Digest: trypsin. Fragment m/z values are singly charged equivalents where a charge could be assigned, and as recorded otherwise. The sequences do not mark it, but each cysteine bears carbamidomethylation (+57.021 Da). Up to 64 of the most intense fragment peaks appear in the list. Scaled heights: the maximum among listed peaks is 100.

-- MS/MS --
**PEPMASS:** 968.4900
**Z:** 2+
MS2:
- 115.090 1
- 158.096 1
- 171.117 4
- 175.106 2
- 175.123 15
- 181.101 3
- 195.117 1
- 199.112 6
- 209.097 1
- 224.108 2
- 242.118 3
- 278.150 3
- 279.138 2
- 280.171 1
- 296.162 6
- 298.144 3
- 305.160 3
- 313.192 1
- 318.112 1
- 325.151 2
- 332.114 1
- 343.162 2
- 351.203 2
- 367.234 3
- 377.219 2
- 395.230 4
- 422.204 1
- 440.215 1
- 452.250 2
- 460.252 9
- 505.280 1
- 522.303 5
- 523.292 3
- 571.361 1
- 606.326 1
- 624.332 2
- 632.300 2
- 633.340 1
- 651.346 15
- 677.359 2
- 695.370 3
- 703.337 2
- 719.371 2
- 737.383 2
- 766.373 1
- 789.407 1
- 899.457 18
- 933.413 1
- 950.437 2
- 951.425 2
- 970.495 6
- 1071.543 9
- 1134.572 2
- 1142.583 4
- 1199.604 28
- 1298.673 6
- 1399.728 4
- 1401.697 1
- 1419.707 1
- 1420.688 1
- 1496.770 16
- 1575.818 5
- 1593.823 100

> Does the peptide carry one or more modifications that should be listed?
No modification to report.

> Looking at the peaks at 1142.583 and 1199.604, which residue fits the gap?
A difference of 57.021 is observed; it matches glycine (G), residue mass 57.021.

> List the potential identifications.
{"GSPTPPTVGATAPVAGDVADR": "99%"}

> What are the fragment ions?
- y4, 460.252
- y6, 632.300
- y7, 703.337
- y9, 899.457
- y10, 970.495
- y11, 1071.543
- y12, 1142.583
- y13, 1199.604
- y14, 1298.673
- y15, 1399.728
- y16, 1496.770
- y17, 1593.823
- b4, 343.162
- b5, 440.215
- b8, 737.383
- b13, 1134.572
- b4-H2O, 325.151
- b5-H2O, 422.204
- b8-H2O, 719.371
- internal-PTP-H2O, 278.150
- internal-PTP, 296.162
- internal-PPTV, 395.230
- internal-PPTVG, 452.250
- internal-PPTVGA, 523.292

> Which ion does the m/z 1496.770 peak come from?
What appears at m/z 1496.770 is y16, namely the last 16 residues (PTVGATAPVAGDVADR), charge 1+.

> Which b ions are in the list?
b4, b5, b8 and b13.

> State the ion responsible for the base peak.
The ion y17 accounts for m/z 1593.823: the last 17 residues (PPTVGATAPVAGDVADR), charge 1+.

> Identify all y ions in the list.
y4, y6, y7, y9, y10, y11, y12, y13, y14, y15, y16 and y17.